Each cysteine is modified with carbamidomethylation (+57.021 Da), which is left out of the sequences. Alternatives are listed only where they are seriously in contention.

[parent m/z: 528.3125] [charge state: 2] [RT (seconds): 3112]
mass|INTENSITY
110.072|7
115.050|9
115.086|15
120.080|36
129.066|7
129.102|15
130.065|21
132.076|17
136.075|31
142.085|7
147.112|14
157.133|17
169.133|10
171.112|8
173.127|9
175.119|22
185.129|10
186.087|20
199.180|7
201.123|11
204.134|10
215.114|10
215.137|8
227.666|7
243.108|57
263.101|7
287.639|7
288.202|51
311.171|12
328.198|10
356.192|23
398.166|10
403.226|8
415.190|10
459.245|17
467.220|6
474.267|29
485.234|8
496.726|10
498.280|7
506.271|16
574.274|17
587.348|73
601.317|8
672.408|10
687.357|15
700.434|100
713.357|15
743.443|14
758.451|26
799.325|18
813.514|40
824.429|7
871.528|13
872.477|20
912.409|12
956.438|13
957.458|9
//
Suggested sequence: GGQILIADLR (firm)
Modifications: none
Calculated mass: 1054.6135 Da
Error: -2.9 ppm
Matched intensity: 47%
Bond coverage: 8 of 9
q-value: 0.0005
Neutral mass: 1054.610 Da
Cleavage: one end was not made by the enzyme
Residues the ladder does not order: none
Interpreted peaks:
115.050	b(2)
157.133	internal IA-CO
175.119	y(1)
185.129	internal IA
186.087	internal GQ
215.114	a(3)
243.108	b(3)
288.202	y(2)
328.198	a(4)
356.192	b(4)
403.226	y(3)
474.267	y(4)
587.348	y(5)
700.434	y(6)
813.514	y(7)

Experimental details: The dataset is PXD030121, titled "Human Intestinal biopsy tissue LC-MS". This one is from Homo sapiens. The sample: material: colon biopsy tissue; clinical group: severe ulcerative colitis; treatment: none (no infliximab history). Digestion: trypsin. Instrument used: Orbitrap Exploris 480. Fragmentation used: HCD.